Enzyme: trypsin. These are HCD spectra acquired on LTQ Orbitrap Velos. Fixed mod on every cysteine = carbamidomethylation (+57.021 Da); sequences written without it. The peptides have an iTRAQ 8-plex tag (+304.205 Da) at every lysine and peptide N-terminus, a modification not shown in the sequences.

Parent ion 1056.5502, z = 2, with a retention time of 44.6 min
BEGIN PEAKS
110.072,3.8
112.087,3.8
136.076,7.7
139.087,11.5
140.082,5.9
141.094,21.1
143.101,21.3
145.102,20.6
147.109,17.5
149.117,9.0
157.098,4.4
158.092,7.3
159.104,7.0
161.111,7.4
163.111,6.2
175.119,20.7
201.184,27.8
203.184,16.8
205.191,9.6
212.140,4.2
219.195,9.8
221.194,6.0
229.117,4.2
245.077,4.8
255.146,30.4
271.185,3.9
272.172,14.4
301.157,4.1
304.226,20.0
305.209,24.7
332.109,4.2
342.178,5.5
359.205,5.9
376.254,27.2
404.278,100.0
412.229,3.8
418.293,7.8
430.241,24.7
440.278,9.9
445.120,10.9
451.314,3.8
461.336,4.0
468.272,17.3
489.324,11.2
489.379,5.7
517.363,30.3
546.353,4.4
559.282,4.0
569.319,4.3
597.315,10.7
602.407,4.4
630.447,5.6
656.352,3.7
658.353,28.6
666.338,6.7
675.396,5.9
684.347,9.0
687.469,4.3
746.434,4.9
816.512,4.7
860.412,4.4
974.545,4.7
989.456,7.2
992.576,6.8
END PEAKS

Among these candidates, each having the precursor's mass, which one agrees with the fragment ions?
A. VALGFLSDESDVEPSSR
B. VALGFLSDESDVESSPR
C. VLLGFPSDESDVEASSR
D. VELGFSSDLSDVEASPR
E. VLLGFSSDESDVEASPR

Answer: E, VLLGFSSDESDVEASPR. b and y ion matches: 3 for A, 5 for B, 5 for C, 8 for D and 12 for E.

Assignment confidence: 0.90
Ion assignments: 112.087: Imm-R-NH3 | 158.092: y1-NH3 | 175.119: y1 | 229.117: VE internal | 245.077: DE internal | 255.146: y2-NH3 | 272.172: y2 | 305.209: cleaved tag | 332.109: SDE internal | 342.178: y3-NH3 | 359.205: y3 | 404.278: b1 | 412.229: y4-H2O | 430.241: y4 | 517.363: b2 | 559.282: y5 | 630.447: b3 | 658.353: y6 | 687.469: b4 | 860.412: y8 | 989.456: y9